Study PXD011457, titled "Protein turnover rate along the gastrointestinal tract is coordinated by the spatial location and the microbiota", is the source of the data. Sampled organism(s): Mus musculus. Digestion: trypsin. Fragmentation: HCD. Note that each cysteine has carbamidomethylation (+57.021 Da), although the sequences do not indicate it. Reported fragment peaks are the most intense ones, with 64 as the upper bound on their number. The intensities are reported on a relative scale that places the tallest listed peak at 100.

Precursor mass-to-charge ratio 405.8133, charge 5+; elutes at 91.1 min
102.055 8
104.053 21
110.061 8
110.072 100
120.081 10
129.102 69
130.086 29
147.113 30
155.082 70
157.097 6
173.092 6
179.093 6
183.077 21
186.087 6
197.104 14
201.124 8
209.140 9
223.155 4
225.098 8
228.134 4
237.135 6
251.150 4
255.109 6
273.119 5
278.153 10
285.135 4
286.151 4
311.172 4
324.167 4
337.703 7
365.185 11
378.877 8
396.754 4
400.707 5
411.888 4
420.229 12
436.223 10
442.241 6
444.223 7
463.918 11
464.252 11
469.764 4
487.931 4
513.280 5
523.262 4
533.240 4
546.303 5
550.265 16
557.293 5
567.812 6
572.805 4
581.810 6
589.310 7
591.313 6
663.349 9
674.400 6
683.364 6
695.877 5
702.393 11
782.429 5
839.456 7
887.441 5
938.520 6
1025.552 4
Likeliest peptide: EAGVERFIHVSHLNASMK - 90%
Modified residues: none | Molecular formula: C88H141N27O26S | Calculated mass: 2024.0262 Da | Mass error: +1.9 ppm | Intensity explained: 65% | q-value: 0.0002 | Precursor neutral mass: 2024.030 Da
Explained peaks: {"H immonium": 110.072, "y1-18": 129.102, "y1": 147.113, "y1-17": 130.086, "M immonium": 104.053, "b2-18": 183.077, "y5": 550.265, "int. SH-28": 197.104, "y3": 365.185, "y4": 436.223, "F immonium": 120.081, "y2": 278.153, "y6": 663.349, "int. HV-28": 209.140, "int. SH": 225.098, "a1": 102.055, "y8(2+)": 444.223, "int. NAS-18": 255.109, "int. GVER": 442.241, "int. NA": 186.087, "int. HV": 237.135, "int. GV": 157.097, "a2": 173.092, "y12-18(2+)": 683.364, "y8": 887.441, "int. ERFI": 546.303, "int. NAS": 273.119, "y7(2+)": 400.707, "int. HVS": 324.167, "y5-17": 533.240, "int. LN": 228.134, "int. IH": 251.150, "int. ER": 286.151, "int. IH-28": 223.155}